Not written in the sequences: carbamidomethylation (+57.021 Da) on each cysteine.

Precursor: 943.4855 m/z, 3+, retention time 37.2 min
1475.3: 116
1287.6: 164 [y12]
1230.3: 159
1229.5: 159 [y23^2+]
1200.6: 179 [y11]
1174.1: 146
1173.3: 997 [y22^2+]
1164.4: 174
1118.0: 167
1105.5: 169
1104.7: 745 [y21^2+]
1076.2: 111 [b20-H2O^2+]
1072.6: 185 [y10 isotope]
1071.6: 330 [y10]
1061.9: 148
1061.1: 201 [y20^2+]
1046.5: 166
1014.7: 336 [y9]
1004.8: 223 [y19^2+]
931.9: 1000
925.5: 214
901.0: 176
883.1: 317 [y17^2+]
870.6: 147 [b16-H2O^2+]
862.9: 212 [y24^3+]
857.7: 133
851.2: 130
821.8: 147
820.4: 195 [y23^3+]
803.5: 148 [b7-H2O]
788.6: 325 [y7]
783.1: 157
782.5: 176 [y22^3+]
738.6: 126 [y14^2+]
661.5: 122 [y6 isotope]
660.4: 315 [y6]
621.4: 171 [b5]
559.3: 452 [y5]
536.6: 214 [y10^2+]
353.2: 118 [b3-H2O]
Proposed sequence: ELQIHSLKDAFASTSEGPEKTPVSTR
Confidence in the match: almost certain
Molecular formula: C122H198N34O43
Precursor error: -0.2 ppm
Intensity explained: 68%
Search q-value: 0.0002
Protein: Family with sequence similarity 169, member A (Fam169a, A0A8I6G2A6)
Residues whose order the peaks leave open: E1-L2, K8-D9, A10-A12, S13-T14, P18-E19, P22-R26

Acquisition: Sample origin: Rattus norvegicus. Sample details: strain: Brown Norway; material: retina. The protease here was trypsin. For these measurements the instrument was LTQ Orbitrap Velos. MS2 resolution: low (0.5 m/z tolerance).